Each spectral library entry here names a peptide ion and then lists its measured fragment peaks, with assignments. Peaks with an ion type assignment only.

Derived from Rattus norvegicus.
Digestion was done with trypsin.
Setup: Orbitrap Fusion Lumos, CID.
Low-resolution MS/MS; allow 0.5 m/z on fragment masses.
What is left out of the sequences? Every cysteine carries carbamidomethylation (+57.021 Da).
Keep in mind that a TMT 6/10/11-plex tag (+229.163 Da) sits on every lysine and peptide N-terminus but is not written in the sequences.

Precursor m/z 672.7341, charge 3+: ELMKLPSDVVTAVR
331.22(76) "a1"
359.23(123) "b1"
480.93(501) "b4++"
537.45(849) "b5++"
575.44(98) "a3"
603.29(96) "b3"
644.42(853) "y6"
645.33(170) "y6 isotope"
666.61(307) "parent-H2O+++"
687.00(999) "b8++"
707.40(134) "y11++"
773.25(126) "y12++"
785.89(283) "b10++"
836.54(217) "b11++"
871.97(197) "b12++"
943.48(585) "y9"
944.45(179) "y9 isotope"
1056.69(128) "y10 or b5-NH3"
Match probability: 0.99